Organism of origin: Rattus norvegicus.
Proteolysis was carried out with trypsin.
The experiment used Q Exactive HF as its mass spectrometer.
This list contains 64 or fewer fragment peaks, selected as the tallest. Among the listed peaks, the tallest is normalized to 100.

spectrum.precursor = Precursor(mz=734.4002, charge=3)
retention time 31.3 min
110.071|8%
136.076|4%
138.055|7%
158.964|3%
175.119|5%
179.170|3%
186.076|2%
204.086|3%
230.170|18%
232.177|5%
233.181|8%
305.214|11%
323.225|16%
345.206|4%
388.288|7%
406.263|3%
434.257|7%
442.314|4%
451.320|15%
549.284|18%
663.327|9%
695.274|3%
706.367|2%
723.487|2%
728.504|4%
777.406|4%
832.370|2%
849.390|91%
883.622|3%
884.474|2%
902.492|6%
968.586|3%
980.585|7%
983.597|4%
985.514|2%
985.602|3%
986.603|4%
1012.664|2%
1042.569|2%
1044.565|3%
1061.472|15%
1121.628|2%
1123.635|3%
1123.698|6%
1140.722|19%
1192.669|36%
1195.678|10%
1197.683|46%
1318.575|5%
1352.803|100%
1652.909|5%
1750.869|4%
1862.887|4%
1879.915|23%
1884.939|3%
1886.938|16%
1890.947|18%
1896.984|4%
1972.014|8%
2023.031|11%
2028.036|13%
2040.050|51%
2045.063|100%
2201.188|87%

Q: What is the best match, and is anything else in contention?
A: [TMTpro]-EN[Deamidated]NADPDQEK[TMTpro]K[TMTpro] 0.99

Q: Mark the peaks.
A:
451.320 y1
883.622 y2
442.314 y2++
1012.664 y3
1140.722 y4
1352.803 y6
1652.909 y9
884.474 y10++
434.257 b1
549.284 b2
663.327 b3
849.390 b5
1061.472 b7
1318.575 b9
1750.869 b10
1123.698 y4-NH3
832.370 b5-NH3
406.263 a1
2201.188 precursor
902.492 int PDQEK[TMTpro]
305.214 tag ion